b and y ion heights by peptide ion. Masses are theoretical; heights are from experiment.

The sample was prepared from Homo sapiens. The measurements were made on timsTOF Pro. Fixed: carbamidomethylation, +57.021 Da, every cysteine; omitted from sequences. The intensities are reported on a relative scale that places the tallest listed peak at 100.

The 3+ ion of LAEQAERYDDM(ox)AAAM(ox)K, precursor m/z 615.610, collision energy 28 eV
294.148 : 36 y2
314.171 : 46 b3
365.185 : 79 y3
399.709 : 58 b7^2
436.222 : 100 y4
442.230 : 52 b4
507.260 : 54 y5
513.267 : 59 b5
538.754 : 52 b9^2
596.267 : 95 b10^2
602.260 : 97 y10^2
654.295 : 61 y6
666.782 : 56 y11^2
669.785 : 40 b11^2
702.300 : 70 y12^2
705.304 : 39 b12^2
766.329 : 64 y13^2
769.322 : 58 y7
798.410 : 43 b7
830.851 : 58 y14^2
866.369 : 41 y15^2
1047.412 : 31 y9

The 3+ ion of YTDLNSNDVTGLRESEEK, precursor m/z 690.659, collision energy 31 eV
265.118 : 48 b2
380.145 : 72 b3
405.198 : 38 y3
492.230 : 52 y4
493.229 : 43 b4
524.767 : 69 y9^2
574.301 : 100 y10^2
607.272 : 31 b5
631.815 : 11 y11^2
688.836 : 55 y12^2
732.352 : 38 y13^2
789.374 : 45 y14^2
789.873 : 61 b14^2
845.916 : 79 y15^2
890.458 : 5 y7
903.429 : 88 y16^2
923.374 : 12 b8
947.479 : 37 y8
953.953 : 61 y17^2
962.432 : 41 b17^2
1262.622 : 40 y11

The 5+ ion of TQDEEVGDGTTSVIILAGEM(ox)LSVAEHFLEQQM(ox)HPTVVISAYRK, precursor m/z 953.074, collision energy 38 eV
474.183 : 39 b4
603.226 : 63 b5
624.346 : 43 y5
635.867 : 31 y11^2
702.294 : 100 b6
874.342 : 28 b8
931.364 : 25 b9
958.507 : 45 y16^2
1036.615 : 27 y9
1133.459 : 50 b11
1133.668 : 51 y10
1220.491 : 19 b12
1250.144 : 44 y21^2
1350.202 : 28 y23^2
1432.644 : 45 b14

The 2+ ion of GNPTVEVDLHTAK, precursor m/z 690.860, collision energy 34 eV
319.198 : 93 y3
370.172 : 67 b4
456.257 : 50 y4
469.241 : 50 b5
569.341 : 99 y5
598.283 : 58 b6
684.367 : 44 y6
783.436 : 100 y7
812.378 : 25 b8
912.479 : 58 y8
1011.547 : 90 y9
1112.595 : 64 y10
1209.647 : 77 y11

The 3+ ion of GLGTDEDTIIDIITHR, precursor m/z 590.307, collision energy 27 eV
228.134 : 42 b3
312.178 : 27 y2
329.182 : 47 b4
413.226 : 74 y3
434.256 : 45 y7^2
526.310 : 33 y4
541.322 : 40 y9^2
598.835 : 33 y10^2
639.394 : 40 y5
663.357 : 56 y11^2
688.278 : 24 b7
720.870 : 100 y12^2
754.421 : 78 y6
771.394 : 39 y13^2
789.326 : 14 b8
799.905 : 57 y14^2
867.505 : 50 y7
902.410 : 10 b9
980.589 : 33 y8
1130.521 : 9 b11
1196.663 : 19 y10
1325.706 : 8 y11

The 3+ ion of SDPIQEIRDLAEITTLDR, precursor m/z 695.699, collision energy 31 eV
290.146 : 29 y2
300.119 : 99 b3
413.203 : 88 b4
504.278 : 15 y4
527.762 : 100 b9^2
541.262 : 16 b5
584.304 : 76 b10^2
605.325 : 36 y5
670.304 : 38 b6
684.344 : 48 b12^2
708.396 : 66 y12^2
718.409 : 26 y6
791.410 : 20 b14^2
836.947 : 61 y14^2
847.452 : 16 y7
893.489 : 35 y15^2
918.489 : 7 y8
942.015 : 74 y16^2

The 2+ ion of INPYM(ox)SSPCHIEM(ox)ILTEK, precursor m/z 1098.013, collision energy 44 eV
377.203 : 89 y3
488.250 : 52 b4
490.287 : 58 y4
603.371 : 100 y5
635.286 : 64 b5
722.318 : 40 b6
809.350 : 41 b7
879.449 : 46 y7
1203.492 : 34 b10
1473.708 : 19 y12

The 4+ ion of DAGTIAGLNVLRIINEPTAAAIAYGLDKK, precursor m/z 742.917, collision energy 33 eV
345.140 : 100 b4
458.225 : 83 b5
489.785 : 28 y9^2
503.319 : 45 y4
529.262 : 52 b6
560.340 : 79 y5
560.822 : 69 y11^2
647.878 : 84 b13^2
659.872 : 74 y13^2
724.393 : 48 y14^2
781.415 : 51 y15^2
794.441 : 37 y7
907.525 : 45 y8
978.562 : 52 y9
1049.599 : 32 y10
1220.700 : 55 y23^2
1391.795 : 40 y27^2

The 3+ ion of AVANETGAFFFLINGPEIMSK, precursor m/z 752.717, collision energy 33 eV
607.312 : 80 y5
704.365 : 100 y6
714.342 : 61 b8
761.386 : 58 y7
875.429 : 49 y8
988.513 : 35 y9
1008.479 : 72 b10

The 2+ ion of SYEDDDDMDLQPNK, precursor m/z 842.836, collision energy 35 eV
251.103 : 74 b2
358.208 : 48 y3
380.145 : 71 b3
486.267 : 44 y4
495.172 : 44 b4
599.351 : 79 y5
610.199 : 50 b5
714.378 : 51 y6
725.226 : 100 b6
840.253 : 67 b7
845.419 : 93 y7
960.445 : 20 y8
971.293 : 91 b8
1199.405 : 40 b10
1305.526 : 51 y11

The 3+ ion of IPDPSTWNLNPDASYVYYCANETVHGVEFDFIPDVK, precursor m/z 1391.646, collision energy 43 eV
458.261 : 76 y4
718.413 : 100 y6
833.440 : 53 y7
1235.605 : 80 b11
1350.632 : 39 b12